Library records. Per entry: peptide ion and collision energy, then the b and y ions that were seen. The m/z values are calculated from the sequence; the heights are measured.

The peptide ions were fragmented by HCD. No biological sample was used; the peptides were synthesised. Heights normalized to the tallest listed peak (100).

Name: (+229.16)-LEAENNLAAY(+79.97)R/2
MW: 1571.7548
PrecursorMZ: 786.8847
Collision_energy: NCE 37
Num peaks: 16
175.119 100 y1
343.254 75 b1
418.149 15 y2
472.297 93 b2
489.186 23 y3
543.334 41 b3
560.223 36 y4
672.377 48 b4
786.419 63 b5
900.462 85 b6
1030.435 10 y8
1084.584 29 b8
1101.472 34 y9
1155.621 15 b9
1230.515 28 y10
1398.650 23 b10

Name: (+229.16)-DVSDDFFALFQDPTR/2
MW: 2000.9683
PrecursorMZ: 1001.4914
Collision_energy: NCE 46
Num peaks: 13
175.119 47 y1
276.167 4 y2
345.197 60 b1
373.219 100 y3
444.266 9 b2
488.246 1 y4
531.298 4 b3
646.325 12 b4
761.352 36 b5
908.420 13 b6
1055.488 6 b7
1126.525 3 b8
1241.631 1 y10

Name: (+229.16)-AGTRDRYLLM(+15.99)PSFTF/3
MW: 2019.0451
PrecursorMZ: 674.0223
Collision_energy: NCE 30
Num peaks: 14
120.081 75 imm. F
166.086 75 y1
267.134 100 y2
308.192 4 b4²⁺
365.706 46 b5²⁺
414.202 8 y3
443.756 12 b6²⁺
581.830 4 b8²⁺
638.372 33 b9²⁺
711.890 50 b10²⁺
730.405 8 b5
803.932 29 b12²⁺
877.466 29 b13²⁺
927.990 17 b14²⁺

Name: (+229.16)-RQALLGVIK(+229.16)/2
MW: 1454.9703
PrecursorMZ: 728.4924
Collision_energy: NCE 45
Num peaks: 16
376.276 100 y1
386.271 52 b1
406.271 6 b5²⁺
434.782 8 b6²⁺
489.360 35 y2
514.330 10 b2
585.367 11 b3
588.428 8 y3
645.450 26 y4
698.451 12 b4
758.534 16 y5
811.535 6 b5
868.557 20 b6
871.618 8 y6
967.625 9 b7
1080.709 9 b8

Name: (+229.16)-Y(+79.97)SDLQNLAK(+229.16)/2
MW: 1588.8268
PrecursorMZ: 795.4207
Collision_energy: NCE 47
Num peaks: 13
376.276 58 y1
447.313 38 y2
473.200 37 b1
560.232 13 b2
560.397 11 y3
674.440 10 y4
675.259 100 b3
788.343 14 b4
802.498 3 y5
915.582 2 y6
916.401 10 b5
1030.444 10 b6
1143.528 1 b7